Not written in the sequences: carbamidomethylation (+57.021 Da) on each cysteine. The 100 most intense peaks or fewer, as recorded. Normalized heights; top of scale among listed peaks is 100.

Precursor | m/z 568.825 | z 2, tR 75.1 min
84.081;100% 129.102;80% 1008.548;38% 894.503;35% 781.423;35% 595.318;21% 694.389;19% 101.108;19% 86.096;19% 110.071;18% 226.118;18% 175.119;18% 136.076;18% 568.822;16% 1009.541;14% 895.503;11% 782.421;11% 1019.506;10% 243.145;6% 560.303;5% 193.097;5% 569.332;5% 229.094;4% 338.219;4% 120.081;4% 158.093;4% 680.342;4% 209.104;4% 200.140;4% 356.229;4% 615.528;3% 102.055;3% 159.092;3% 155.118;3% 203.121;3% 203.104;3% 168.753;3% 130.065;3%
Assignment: KNLSVFTTAR (very high, 99%)
Bond coverage: 6 of 9 | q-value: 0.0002
Ion assignments: 84.081 imm(K-NH3) | 1008.548 y(9) | 894.503 y(8) | 781.423 y(7) | 595.318 y(5) | 694.389 y(6) | 101.108 a(1) | 86.096 imm(L/I) | 226.118 b(2)-NH3 | 175.119 y(1) | 568.822 p²⁺ | 895.503 y(8) M+1 | 782.421 y(7) M+1 | 243.145 b(2) | 338.219 b(3)-H2O | 120.081 imm(F) | 158.093 y(1)-NH3 | 356.229 b(3) | 203.104 internal TT

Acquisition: Taxon: Caenorhabditis elegans. Recorded for this sample: material: whole animals, neuronal proteins labelled by TurboID; genotype: pkc-1(nj3) loss of function; pan-neuronal TurboID; time: young adult; extract: streptavidin-enriched proteins, total peptides. Protein cleavage by trypsin. Note that the data were acquired on Q Exactive HF with HCD fragmentation.